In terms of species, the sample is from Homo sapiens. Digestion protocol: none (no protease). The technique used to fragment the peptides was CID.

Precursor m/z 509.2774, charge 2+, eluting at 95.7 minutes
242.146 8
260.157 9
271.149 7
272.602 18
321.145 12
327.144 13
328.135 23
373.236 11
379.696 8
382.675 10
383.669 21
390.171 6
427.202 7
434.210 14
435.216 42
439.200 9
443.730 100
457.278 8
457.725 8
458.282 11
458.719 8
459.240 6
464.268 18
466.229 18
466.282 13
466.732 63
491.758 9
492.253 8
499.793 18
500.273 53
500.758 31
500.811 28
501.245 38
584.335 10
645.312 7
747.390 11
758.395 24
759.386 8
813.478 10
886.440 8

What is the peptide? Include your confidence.
NRYPNLQL
P(correct): 0.98
Not ruled out: none found

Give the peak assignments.
260.157	y2
373.236	y3
584.335	y5
747.390	y6
271.149	b2
434.210	b3
645.312	b5
758.395	b6
379.696	b6²⁺
886.440	b7
443.730	b7²⁺
242.146	y2-H2O
435.216	b7-NH3²⁺
500.273	p-H2O²⁺
500.758	p-NH3²⁺